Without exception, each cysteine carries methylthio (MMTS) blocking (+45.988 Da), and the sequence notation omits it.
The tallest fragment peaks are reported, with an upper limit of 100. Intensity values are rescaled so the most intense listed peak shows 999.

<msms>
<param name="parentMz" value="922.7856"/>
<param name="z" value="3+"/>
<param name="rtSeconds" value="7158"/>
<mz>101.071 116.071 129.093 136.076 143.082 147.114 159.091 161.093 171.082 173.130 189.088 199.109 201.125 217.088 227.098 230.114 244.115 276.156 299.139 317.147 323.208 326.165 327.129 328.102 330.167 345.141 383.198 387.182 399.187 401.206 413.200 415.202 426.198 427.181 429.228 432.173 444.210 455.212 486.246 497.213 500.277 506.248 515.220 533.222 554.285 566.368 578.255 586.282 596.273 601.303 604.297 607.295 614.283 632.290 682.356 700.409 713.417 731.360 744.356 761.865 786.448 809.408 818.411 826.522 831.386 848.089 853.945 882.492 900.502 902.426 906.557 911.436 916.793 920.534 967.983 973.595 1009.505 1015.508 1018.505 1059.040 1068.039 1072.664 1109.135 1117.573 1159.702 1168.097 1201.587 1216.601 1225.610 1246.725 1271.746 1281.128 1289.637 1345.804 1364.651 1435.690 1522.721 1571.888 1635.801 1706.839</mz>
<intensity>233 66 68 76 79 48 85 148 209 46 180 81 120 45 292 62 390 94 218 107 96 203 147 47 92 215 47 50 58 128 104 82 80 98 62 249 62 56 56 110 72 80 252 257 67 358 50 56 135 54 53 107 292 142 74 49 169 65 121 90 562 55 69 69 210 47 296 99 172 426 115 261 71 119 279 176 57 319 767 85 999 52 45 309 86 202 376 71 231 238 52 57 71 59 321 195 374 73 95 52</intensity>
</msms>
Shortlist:
* STQDTVVTLDALSAYWIASHTTEEK | confident, 99%
Elemental formula: C121H188N30O44
Calculated mass: 2765.3396 Da
Mass error: -1.7 ppm
Share of listed intensity explained: 62%
Cleavages seen: 22 of 24
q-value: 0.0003
Marked peaks: immonium Q (101.071) | immonium Y (136.076) | y1 (147.114) | immonium W (159.091) | a2 (161.093) | int TV-CO (173.130) | b2 (189.088) | int TV (201.125) | int TQ (230.114) | y2 (276.156) | b3-H2O (299.139) | b3 (317.147) | int TQD-H2O (327.129) | int TLD (330.167) | int TQD (345.141) | int TLDA (401.206) | b4 (432.173) | int QDTV (444.210) | y4 (506.248) | b5 (533.222) | y10++ (601.303) | a6 (604.297) | y5 (607.295) | b6-H2O (614.283) | b6 (632.290) | b7 (731.360) | y6 (744.356) | y13++ (761.865) | y14-H2O++ (809.408) | y14++ (818.411) | y7 (831.386) | y8 (902.426) | y16++ (911.436) | precursor-H2O+++ (916.793) | y17++ (967.983) | y18-H2O++ (1009.505) | y9 (1015.508) | y18++ (1018.505) | y19-H2O++ (1059.040) | y19++ (1068.039) | y20++ (1117.573) | y21++ (1168.097) | y10 (1201.587) | y22-H2O++ (1216.601) | y22++ (1225.610) | y23-NH3++ (1281.128) | y23++ (1289.637) | y11 (1364.651) | y12 (1435.690) | y13 (1522.721) | y14 (1635.801) | y15 (1706.839)

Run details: Protein digestion was performed with trypsin. The peptides were measured on LTQ Orbitrap Elite.